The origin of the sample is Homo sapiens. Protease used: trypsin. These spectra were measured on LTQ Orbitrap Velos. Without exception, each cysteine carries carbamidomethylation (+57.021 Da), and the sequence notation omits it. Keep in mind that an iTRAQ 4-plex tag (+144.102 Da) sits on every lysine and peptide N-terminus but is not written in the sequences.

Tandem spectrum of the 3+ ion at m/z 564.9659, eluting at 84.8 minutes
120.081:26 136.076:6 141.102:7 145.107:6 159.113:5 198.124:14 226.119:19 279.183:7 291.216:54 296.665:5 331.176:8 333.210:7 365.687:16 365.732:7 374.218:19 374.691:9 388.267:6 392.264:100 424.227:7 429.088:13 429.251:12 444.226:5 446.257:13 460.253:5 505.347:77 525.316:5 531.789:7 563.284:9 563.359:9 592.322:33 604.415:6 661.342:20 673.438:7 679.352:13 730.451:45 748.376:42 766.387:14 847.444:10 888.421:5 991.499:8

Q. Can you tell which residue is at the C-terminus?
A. The residue is lysine (K).

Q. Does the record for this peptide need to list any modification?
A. Yes: phosphorylation on S10.

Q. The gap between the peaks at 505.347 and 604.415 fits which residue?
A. Spacing 99.068 -> valine (V), residue mass 99.068.

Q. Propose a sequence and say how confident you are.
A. ASAAFSSVGS(ph)VITK - 99%

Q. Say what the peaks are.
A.
120.081,immonium F
291.216,y1
365.732,y6-H3PO4^2+
374.218,b3
392.264,y2
505.347,y3
592.322,b5
604.415,y4
661.342,b6-H2O
673.438,y5-H3PO4
679.352,b6
748.376,b7-H2O
766.387,b7
847.444,b8-H2O
991.499,b10-H3PO4

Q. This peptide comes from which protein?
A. Tumor protein D52 (TPD52, P55327), residues 150 to 163.

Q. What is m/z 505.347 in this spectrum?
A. Assignment for m/z 505.347: y3, i.e. the last 3 residues (ITK), charge 1+.

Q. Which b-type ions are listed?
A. b3, b5, b6 and b7.